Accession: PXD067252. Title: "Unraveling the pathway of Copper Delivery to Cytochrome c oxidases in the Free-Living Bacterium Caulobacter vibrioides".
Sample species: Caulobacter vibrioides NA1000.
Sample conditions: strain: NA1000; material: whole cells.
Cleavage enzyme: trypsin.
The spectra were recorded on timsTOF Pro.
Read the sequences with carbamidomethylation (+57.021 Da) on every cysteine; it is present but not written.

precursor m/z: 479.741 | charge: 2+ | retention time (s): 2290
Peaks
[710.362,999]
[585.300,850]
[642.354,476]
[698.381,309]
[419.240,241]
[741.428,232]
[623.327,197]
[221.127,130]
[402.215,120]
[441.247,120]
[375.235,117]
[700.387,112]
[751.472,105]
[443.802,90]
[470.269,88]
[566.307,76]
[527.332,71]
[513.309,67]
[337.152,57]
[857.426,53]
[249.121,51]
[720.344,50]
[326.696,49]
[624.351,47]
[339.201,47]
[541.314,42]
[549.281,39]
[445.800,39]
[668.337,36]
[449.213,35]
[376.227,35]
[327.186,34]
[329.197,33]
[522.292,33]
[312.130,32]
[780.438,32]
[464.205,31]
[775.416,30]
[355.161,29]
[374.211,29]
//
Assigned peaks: y3 419.24, y4 566.31, y5 623.33, y6 710.36, y7 857.43, b2 249.12, y3-NH3 402.22, y4-NH3 549.28, a2 221.13, int(GFPF) 449.21
Potential peptides:
1. TFSGFPFR 0.99
Modifications: none
Chemical formula: C47H63N11O11
Share of listed intensity explained: 37%
Bond coverage: 5 of 7
Species: Caulobacter vibrioides
Neutral mass: 957.467 Da
Residues the ladder does not order: P6-R8